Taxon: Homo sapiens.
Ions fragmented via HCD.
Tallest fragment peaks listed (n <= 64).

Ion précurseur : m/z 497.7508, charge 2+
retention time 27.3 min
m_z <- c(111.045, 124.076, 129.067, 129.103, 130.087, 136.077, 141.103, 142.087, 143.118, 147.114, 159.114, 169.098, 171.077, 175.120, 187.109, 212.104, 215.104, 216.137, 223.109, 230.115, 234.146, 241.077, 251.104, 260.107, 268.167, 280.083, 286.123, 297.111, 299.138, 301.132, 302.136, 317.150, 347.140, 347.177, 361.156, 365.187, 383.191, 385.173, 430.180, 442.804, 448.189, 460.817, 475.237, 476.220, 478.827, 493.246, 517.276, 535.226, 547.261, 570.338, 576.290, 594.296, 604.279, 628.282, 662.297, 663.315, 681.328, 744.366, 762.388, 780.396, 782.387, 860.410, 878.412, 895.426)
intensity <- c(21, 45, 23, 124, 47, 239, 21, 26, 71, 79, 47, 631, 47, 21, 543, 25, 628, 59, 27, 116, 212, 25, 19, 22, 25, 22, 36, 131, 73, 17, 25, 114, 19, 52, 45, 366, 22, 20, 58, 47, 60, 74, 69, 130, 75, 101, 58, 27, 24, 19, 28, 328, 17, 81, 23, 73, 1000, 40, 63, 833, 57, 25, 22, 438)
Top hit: VDVSTQMSK
Match confidence: near certain, 99%
Other possibilities: none found
Precursor mass error: +7.0 ppm | Bond coverage: 8 of 8 | Protein match: Follistatin-related protein 4 (FSTL4, Q6MZW2) | Organism: Homo sapiens | Precursor neutral mass: 993.487 Da
Marked peaks: 681.328 (y6); 780.396 (y7); 215.104 (b2); 187.109 (a2); 895.426 (y8); 365.187 (y3); 594.296 (y5); 234.146 (y2); 476.220 (y4-NH3); 129.103 (y1-H2O); 230.115 (TQ internal); 317.150 (STQ internal); 493.246 (y4); 147.114 (y1); 663.315 (y6-H2O); 299.138 (STQ-H2O internal); 475.237 (y4-H2O); 762.388 (y7-H2O); 448.189 (STQM internal); 216.137 (y2-H2O); 347.177 (y3-H2O); 130.087 (y1-NH3); 361.156 (TQM internal); 576.290 (y5-H2O); 212.104 (TQ-H2O internal); 302.136 (DVS internal); 260.107 (QM internal); 383.191 (b4-H2O); 347.140 (QMS internal)